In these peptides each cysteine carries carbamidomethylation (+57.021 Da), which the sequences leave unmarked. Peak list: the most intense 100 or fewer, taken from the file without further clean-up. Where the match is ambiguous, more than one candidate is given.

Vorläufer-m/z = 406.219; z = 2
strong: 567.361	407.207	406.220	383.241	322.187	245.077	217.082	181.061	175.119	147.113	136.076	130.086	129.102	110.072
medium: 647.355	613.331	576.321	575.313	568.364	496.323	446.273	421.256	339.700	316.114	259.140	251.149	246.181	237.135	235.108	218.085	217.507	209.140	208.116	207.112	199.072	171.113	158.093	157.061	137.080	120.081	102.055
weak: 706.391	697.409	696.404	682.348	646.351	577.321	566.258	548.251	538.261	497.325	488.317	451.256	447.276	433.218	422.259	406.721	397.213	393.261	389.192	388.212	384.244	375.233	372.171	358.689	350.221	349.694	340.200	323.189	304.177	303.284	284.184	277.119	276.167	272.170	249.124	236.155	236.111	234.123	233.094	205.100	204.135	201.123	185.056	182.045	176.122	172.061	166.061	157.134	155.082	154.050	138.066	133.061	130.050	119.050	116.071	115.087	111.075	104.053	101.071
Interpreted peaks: 102.055 Imm-E | 110.072 Imm-H | 111.075 Imm-H M+1 | 129.102 y(1)-H2O | 130.086 y(1)-NH3 | 147.113 y(1) | 209.140 int(HV-CO) | 217.082 a(2) | 218.085 a(2) M+1 | 237.135 int(HV) | 245.077 b(2) | 246.181 y(2) | 251.149 int(LH) | 284.184 y(5)++ | 316.114 b(3) | 322.187 int(ALH) | 323.189 int(ALH) M+1 | 339.700 y(6)-H2O++ | 340.200 y(6)-H2O++ M+1 | 350.221 int(LHV) | 383.241 y(3) | 384.244 y(3) M+1 | 397.213 p-H2O++ | 406.220 p++ | 406.721 p++ M+1 | 421.256 int(ALHV) | 422.259 int(ALHV) M+1 | 496.323 y(4) | 497.325 y(4) M+1 | 538.261 a(5) | 548.251 b(5)-H2O | 566.258 b(5) | 567.361 y(5) | 568.364 y(5) M+1 | 696.404 y(6)
Top candidate: DEALHVK [high, 99%]
Mods: none
Calculated monoisotopic mass: 810.4236 Da
Intensity explained: 54%
Bonds covered: 6 of 6
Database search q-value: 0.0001
Species: Homo sapiens
Measured neutral mass: 810.423 Da
Residues the ladder does not order: none
Another precursor seems to contribute: YAEAVTR, 2+, precursor 405.21. Ions: 175.119 y(1) | 235.108 b(2) | 276.167 y(2) | 375.233 y(3) | 446.273 y(4) | 575.313 y(5) | 646.351 y(6)

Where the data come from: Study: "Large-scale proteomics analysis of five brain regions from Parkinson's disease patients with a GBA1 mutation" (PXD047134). Organism(s): Homo sapiens. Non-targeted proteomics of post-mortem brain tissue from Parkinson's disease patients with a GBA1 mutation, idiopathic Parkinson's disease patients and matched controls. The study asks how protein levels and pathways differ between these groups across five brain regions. Experimental condition: material: brain tissue; clinical group: control. Protease used: trypsin. Acquisition: HCD on Q Exactive HF.